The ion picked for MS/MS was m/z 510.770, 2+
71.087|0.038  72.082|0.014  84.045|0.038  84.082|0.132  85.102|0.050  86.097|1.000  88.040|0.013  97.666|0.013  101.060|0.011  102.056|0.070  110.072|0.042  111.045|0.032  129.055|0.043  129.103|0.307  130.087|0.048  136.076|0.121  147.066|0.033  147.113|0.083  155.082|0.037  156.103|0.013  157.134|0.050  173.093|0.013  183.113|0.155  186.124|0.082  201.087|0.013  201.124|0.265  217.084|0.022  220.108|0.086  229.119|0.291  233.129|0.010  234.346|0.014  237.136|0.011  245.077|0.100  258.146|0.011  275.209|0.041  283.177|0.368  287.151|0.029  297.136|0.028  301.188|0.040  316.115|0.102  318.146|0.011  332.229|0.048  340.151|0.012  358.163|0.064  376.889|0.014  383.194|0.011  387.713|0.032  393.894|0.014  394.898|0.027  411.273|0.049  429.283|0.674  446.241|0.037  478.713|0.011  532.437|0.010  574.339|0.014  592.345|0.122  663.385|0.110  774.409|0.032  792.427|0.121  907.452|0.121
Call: LDEAYPGKK - almost certain, 99%
PTMs: none; Elemental formula: C46H73N11O15; Monoisotopic mass: 1019.5288 Da; Explained intensity: 85%; Bond coverage: 8 of 8; From protein: Glutathione S-transferase omega-1 (GSTO1, P78417); Location: 93-101; Organism: Homo sapiens
What each peak is:
y1: 147.113
y2: 275.209
y3: 332.229
y4: 429.283
y5: 592.345
y6: 663.385
y7: 792.427
y8: 907.452
b2: 229.119
b3: 358.163
y1-H2O: 129.103
y1-NH3: 130.087
y4-H2O: 411.273
y7-H2O: 774.409
y7-H2O++: 387.713
b3-H2O: 340.151
a2: 201.124
PG internal: 155.082
EA-CO internal: 173.093
GK internal: 186.124
EA internal: 201.087
DE-CO internal: 217.084
DE internal: 245.077
PGK internal: 283.177
DEA internal: 316.115
YPG internal: 318.146
YPGK internal: 446.241
Imm-E-H2O: 84.045
Imm-K-NH3: 84.082
Imm-L/I: 86.097
Imm-D: 88.040
Imm-E: 102.056
Imm-Y: 136.076

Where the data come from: The biological source of the sample is Homo sapiens. Sample details: material: lung tissue; clinical group: adjacent non-tumor lung; method: label-free LC-MS/MS, Q Exactive, basic reversed-phase fractionation; fraction: bRPLC fraction 11. Fragmentation used: HCD.